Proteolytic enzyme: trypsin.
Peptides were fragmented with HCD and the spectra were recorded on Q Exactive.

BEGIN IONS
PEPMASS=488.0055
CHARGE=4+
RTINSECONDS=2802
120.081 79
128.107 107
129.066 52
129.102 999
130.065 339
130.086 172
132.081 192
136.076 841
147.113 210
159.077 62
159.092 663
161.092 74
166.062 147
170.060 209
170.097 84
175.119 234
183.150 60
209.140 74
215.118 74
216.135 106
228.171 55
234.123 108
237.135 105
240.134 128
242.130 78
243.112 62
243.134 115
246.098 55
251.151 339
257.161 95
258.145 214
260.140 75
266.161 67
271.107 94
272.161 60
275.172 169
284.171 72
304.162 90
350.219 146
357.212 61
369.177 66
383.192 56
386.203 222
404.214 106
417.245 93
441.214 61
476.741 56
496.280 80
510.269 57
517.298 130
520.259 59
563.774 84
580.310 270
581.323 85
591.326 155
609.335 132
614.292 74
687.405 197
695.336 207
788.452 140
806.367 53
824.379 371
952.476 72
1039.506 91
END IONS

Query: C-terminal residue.
That is arginine (R).

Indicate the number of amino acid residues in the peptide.
The peptide is 17 residues long.

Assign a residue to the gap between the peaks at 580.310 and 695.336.
Observed difference: 115.026. Matching residue: aspartate (D). Residue mass: 115.027.

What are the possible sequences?
IHVTGTITSSKEDYLER
How sure: 99%

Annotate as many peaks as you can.
175.12 [y1]; 304.16 [y2]; 417.25 [y3]; 580.31 [y4]; 695.34 [y5]; 824.38 [y6]; 952.48 [y7]; 476.74 [y7++]; 1039.51 [y8]; 520.26 [y8++]; 563.77 [y9++]; 614.29 [y10++]; 251.15 [b2]; 350.22 [b3]; 609.34 [b6]; 806.37 [y6-H2O]; 591.33 [b6-H2O]; 240.13 [int(VTG-H2O)]; 258.15 [int(VTG)]; 272.16 [int(GTI)]; 404.21 [int(TSSK)]; 136.08 [immonium Y]

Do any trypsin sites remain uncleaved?
1, on the C-terminal side of K11.

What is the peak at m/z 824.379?
Ion: y6. m/z: 824.379. Corresponds to the last 6 residues (EDYLER), charge 1+.

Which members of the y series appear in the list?
y1, y2, y3, y4, y5, y6, y7, y8, y9 and y10.

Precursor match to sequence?
A theoretical m/z of 488.0048 puts the error at +1.4 ppm.